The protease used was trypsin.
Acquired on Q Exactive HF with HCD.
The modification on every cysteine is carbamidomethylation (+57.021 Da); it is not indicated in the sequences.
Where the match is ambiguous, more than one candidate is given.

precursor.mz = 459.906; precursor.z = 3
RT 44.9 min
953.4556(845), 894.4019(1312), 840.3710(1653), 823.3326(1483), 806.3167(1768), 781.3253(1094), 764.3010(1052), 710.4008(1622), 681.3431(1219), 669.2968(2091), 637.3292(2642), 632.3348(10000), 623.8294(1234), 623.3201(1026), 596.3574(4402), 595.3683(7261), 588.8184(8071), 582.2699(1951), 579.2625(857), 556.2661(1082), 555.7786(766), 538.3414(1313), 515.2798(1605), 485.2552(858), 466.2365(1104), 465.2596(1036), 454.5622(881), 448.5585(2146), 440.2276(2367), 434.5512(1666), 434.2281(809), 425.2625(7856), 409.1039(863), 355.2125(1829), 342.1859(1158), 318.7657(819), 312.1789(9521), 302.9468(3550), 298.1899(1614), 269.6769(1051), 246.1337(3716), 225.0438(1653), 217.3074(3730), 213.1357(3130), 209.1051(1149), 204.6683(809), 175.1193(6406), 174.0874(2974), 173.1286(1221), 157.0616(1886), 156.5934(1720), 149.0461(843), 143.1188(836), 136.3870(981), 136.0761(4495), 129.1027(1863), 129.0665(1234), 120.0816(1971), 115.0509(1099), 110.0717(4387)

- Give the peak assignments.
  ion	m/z
y1	175.1193
y2	312.1789
y2 2+	156.5934
y3	425.2625
y3 2+	213.1357
y4	538.3414
y4 2+	269.6769
y5	595.3683
y5 2+	298.1899
y6	710.4008
y8 2+	515.2798
y9 2+	588.8184
y10 2+	632.3348
b7	840.3710
b8	953.4556
y10-H2O 2+	623.3201
y10-NH3 2+	623.8294
b7-NH3	823.3326
a2	174.0874
int. FRYN(deam)	582.2699
imm. H	110.0717
imm. F	120.0816
imm. Y	136.0761

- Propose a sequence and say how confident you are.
  NSFRYN(deam)GLIHR
Confidence in the match: 90%

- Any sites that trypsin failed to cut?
  The peptide has 1, after R4.

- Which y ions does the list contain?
  y1, y2, y3, y4, y5, y6, y8, y9 and y10.

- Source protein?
  Large ribosomal subunit protein eL28 (RPL28, P46779), residues 36 to 46.

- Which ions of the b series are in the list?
  b7 and b8.